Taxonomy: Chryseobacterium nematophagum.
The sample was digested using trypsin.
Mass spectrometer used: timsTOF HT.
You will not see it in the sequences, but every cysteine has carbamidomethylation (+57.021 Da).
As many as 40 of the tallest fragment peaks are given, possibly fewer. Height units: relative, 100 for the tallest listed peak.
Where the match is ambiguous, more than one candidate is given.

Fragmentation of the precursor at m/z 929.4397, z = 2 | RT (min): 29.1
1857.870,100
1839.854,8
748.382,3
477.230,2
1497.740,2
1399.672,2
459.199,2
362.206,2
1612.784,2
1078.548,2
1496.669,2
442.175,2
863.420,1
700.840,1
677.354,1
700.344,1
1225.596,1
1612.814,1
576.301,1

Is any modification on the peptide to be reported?
The answer is no.

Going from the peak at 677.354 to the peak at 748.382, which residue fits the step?
Observed 71.028, residue mass 71.037, matched to alanine (A).

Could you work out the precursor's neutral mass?
The value is 1856.865 Da, the product of (m/z − 1.00728) and 2.

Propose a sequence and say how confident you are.
1) GGMNVSSFSKDATVDSQK	0.99

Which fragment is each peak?
362.21 = y3 +SQK, 477.23 = y4 +D, 576.30 = y5 +V, 677.35 = y6 +T, 748.38 = y7 +A, 863.42 = y8 +D, 1078.55 = y10 +SK, 1225.60 = y11 +F, 1399.67 = y13 +SS, 700.34 = y13^2+, 1612.78 = y15 +NV, 459.20 = b5, 1496.67 = b15, 442.18 = b5-NH3, 1857.87 = precursor, 700.84 = y13^2+ 13C

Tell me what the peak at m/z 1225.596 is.
For m/z 1225.596, the assignment is y11: the last 11 residues (FSKDATVDSQK), charge 1+.